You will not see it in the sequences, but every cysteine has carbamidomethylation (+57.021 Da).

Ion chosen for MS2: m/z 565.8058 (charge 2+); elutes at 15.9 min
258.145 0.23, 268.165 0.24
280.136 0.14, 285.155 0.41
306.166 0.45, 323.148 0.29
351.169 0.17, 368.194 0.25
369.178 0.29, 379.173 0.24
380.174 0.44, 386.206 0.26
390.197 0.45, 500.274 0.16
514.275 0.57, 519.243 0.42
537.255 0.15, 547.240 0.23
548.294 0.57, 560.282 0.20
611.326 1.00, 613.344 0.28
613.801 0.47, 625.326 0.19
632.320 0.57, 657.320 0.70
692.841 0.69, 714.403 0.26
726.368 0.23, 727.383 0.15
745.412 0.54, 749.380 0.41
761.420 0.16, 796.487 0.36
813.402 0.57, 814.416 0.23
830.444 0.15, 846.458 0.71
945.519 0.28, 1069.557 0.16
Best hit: ANVTLLEKEN
Conf.: 0.99
Mods: none; Bonds covered: 6 of 9; Precursor neutral mass: 1129.597 Da; Cleavage: one end was not made by the enzyme; Stretches of unproven order: A1-N2, K8-N10
Matched peaks: y7 at 846.458; y5 at 632.320; y6 at 745.412; y3 at 390.197; y4 at 519.243; b3 at 285.155; b4-NH3 at 369.178; y8 at 945.519; b4 at 386.206; b4-H2O at 368.194; int(LEKE) at 500.274

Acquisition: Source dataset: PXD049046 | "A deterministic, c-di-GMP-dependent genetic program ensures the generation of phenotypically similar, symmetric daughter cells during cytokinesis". Material from Myxococcus xanthus was analysed. The digestion used trypsin. Fragment spectra were generated by HCD and measured on Orbitrap Exploris 480.